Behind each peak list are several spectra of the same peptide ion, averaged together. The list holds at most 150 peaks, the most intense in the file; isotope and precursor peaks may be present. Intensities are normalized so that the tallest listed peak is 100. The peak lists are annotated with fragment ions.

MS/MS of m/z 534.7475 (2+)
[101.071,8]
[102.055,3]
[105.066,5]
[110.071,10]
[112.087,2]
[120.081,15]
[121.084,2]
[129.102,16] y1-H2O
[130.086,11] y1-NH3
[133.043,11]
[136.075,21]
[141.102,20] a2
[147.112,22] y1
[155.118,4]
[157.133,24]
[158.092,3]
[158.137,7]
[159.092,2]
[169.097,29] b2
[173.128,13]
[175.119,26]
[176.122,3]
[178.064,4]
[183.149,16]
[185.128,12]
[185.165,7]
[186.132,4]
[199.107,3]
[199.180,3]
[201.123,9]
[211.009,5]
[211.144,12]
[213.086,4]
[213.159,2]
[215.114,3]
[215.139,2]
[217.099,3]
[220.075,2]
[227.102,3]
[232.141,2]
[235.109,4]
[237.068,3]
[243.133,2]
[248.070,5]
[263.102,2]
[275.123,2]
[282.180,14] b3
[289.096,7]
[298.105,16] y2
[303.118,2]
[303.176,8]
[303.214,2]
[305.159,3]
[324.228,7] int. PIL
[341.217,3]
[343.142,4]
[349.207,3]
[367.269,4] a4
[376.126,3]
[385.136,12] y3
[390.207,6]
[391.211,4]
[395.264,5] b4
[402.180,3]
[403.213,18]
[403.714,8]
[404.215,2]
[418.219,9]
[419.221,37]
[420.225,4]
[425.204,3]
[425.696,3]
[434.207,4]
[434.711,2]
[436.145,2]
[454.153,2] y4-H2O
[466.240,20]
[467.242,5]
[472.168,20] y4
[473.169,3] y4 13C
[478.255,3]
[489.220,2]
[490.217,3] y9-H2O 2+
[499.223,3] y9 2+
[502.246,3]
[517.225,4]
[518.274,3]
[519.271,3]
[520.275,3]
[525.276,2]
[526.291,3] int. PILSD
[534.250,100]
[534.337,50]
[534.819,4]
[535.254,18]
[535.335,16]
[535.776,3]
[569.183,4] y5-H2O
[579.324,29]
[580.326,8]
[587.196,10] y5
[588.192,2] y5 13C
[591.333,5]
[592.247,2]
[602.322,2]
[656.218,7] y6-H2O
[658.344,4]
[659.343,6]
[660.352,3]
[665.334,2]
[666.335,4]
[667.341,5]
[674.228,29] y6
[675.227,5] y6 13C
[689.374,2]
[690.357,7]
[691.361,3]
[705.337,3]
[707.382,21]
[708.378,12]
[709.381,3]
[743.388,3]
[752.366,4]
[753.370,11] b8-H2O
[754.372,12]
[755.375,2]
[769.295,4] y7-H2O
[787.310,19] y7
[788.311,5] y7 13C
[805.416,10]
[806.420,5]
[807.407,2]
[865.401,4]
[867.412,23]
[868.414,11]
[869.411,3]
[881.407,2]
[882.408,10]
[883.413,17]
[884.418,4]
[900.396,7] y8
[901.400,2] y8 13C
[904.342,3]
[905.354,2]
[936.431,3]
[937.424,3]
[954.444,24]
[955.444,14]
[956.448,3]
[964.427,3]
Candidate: APILSDSSC[+47.9847]K
Estimated confidence: very strong, 99%
Lower-ranked matches: none found
Formula: C42H73N11O19S; Monoisotopic mass: 1067.4805 Da

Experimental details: The sample derives from Escherichia coli. The peptide ions were fragmented by HCD.